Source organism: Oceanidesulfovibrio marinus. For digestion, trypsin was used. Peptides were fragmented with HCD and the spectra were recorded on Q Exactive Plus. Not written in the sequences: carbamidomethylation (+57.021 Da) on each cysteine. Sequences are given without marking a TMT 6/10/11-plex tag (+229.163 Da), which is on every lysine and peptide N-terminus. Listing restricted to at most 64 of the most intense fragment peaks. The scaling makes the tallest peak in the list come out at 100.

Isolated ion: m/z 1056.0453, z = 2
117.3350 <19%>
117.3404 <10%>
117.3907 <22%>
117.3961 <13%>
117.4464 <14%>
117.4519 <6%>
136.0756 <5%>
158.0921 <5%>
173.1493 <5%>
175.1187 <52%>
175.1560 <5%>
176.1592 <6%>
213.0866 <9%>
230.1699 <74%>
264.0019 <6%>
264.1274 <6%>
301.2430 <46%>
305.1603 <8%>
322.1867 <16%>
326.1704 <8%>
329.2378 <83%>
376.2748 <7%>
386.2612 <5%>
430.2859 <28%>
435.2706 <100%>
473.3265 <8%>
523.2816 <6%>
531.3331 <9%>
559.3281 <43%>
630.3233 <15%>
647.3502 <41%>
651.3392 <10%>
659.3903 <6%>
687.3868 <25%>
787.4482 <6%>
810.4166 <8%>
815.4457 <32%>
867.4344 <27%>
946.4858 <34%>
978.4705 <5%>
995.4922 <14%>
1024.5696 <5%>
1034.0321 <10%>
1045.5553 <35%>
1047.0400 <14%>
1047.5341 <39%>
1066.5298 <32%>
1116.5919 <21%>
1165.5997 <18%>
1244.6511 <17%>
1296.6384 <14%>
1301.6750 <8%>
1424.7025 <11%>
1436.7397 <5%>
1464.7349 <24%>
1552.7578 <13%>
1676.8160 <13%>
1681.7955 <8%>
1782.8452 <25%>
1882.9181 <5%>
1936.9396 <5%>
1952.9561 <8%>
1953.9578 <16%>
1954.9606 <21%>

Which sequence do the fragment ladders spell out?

The neutral mass is 2110.076 Da for the 2+ precursor at m/z 1056.0453.

The y-ion series, read from the C-terminus, with a start of 19.018 (water plus a proton):
y1 175.1187: +156.1009 = R
y2 322.1867: +147.0680 = F
y3 435.2706: +113.0839 = L/I
y5 647.3502: +212.0796 = a gap, perhaps D + P
y6 810.4166: +163.0664 = Y
y7 867.4344: +57.0178 = G
y8 995.4922: +128.0578 = Q
y9 1066.5298: +71.0376 = A
y10 1165.5997: +99.0699 = V
y11 1296.6384: +131.0387 = M
y12 1424.7025: +128.0641 = Q
y13 1552.7578: +128.0553 = Q
y14 1681.7955: +129.0377 = E
y15 1782.8452: +101.0497 = T
Whole peptide (MH+) minus the last y ion: 328.24 = V with the terminal +229.16

b series, N-terminal residue first, counted from a proton (1.007):
b1 329.2378: +328.2305 = V with the terminal +229.16
b2 430.2859: +101.0481 = T
b3 559.3281: +129.0422 = E
b4 687.3868: +128.0587 = Q
b5 815.4457: +128.0589 = Q
b6 946.4858: +131.0401 = M
b7 1045.5553: +99.0695 = V
b8 1116.5919: +71.0366 = A
b9 1244.6511: +128.0592 = Q
b10 1301.6750: +57.0239 = G
b11 1464.7349: +163.0599 = Y
b13 1676.8160: +212.0811 = a gap, perhaps D + P
Whole peptide (MH+, less water) minus the last b ion: 416.26 = an open gap

These singly charged ions give only part of the sequence: VTEQQMVAQGY[212.0811 Da]LFR. Leu and Ile weigh the same, so both are written L.

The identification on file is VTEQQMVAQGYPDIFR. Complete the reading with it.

212.0811: PD, 212.080 by calculation
Whole peptide: calculated 2110.072 Da, measured 2110.076.

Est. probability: 99%
Fragment annotation:
ion	m/z
y(3)	435.2706
b(1)	329.2378
cleaved tag	230.1699
y(1)	175.1187
a(1)	301.2430
b(3)	559.3281
y(5)	647.3502
prec-NH3++	1047.5341
b(7)	1045.5553
b(6)	946.4858
y(9)	1066.5298
b(5)	815.4457
b(2)	430.2859
y(7)	867.4344
b(4)	687.3868
y(15)	1782.8452
b(11)	1464.7349
b(8)	1116.5919
y(10)	1165.5997
b(9)	1244.6511
y(2)	322.1867
y(5)-NH3	630.3233
y(8)	995.4922
y(11)	1296.6384
prec-H2O++	1047.0400
y(13)	1552.7578
b(13)	1676.8160
y(12)	1424.7025
int PD	213.0866
a(3)	531.3331
int PDI	326.1704
b(10)	1301.6750
y(14)	1681.7955
y(6)	810.4166
y(2)-NH3	305.1603
a(4)	659.3903
a(5)	787.4482
y(1)-NH3	158.0921
a(11)	1436.7397
y(8)-NH3	978.4705
immonium Y	136.0756